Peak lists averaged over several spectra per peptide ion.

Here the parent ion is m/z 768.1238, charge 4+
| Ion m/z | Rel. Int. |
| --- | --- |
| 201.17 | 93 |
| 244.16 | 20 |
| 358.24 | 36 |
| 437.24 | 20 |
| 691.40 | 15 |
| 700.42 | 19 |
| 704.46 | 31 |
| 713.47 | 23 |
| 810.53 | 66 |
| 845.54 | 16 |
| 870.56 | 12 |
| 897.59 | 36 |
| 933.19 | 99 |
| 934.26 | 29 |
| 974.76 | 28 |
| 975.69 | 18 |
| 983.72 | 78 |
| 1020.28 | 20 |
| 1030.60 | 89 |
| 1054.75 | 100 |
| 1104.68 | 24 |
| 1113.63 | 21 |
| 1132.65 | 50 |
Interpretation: SIISYGELVAATGDGFNNEPHSPHVGLC[Carbamidomethyl]K (0.90)
Mods: carbamidomethylation on C28; Molecular formula: C134H205N37O44S; Bond coverage: 7 of 28
Peak assignments: 201.17 = b2, 713.47 = y6, 810.53 = y7, 845.54 = b8-H2O, 897.59 = y8, 933.19 = y17++, 974.76 = y18-H2O++, 983.72 = y18++, 1054.75 = y20++, 1104.68 = b11, 1113.63 = y10-H2O

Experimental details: The sample derives from Zea mays. Fragmentation | HCD. Fragment m/z values are accurate only to about 0.5.